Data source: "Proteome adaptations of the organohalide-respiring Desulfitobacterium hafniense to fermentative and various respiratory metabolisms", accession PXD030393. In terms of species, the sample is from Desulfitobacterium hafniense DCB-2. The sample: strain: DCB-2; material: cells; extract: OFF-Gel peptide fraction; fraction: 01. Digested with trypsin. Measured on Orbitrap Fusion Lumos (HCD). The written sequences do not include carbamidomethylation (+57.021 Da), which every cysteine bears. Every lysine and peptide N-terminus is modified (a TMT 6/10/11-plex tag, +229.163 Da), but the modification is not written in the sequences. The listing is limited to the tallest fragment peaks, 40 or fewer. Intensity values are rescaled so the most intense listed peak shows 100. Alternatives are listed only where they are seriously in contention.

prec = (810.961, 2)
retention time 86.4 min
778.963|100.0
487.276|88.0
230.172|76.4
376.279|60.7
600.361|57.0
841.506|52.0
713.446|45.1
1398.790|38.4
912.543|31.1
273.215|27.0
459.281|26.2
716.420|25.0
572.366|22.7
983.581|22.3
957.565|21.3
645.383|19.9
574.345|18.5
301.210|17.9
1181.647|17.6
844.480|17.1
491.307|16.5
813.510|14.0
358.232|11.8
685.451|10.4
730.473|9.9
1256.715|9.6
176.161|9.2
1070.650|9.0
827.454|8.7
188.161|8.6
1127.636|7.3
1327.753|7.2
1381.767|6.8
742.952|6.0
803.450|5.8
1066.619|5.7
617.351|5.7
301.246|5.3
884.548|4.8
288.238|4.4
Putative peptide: AGEILQAAM[+15.9949]DK
Estimated probability: 0.99
Mods: oxidation on M9; Monoisotopic mass: 1619.8958 Da; Protein match: Cobalamin B12-binding domain protein (Dhaf_0720, B8FVZ8); Location: 66-76; Precursor neutral mass: 1619.907 Da
Assigned peaks: {"230.172": "cleaved tag", "273.215": "a1+", "301.210": "b1+", "358.232": "b2+", "376.279": "y1+", "459.281": "a3+", "487.276": "b3+", "491.307": "y2+", "572.366": "a4+", "574.345": "y3-CH4SO+", "600.361": "b4+", "645.383": "y4-CH4SO+", "685.451": "a5+", "713.446": "b5+", "716.420": "y5-CH4SO+", "778.963": "precursor-CH4SO++", "813.510": "a6+", "841.506": "b6+", "844.480": "y6-CH4SO+", "884.548": "a7+", "912.543": "b7+", "957.565": "y7-CH4SO+", "983.581": "b8+", "1066.619": "b9-CH4SO+", "1070.650": "y8-CH4SO+", "1181.647": "b10-CH4SO+", "1256.715": "y10-CH4SO+"}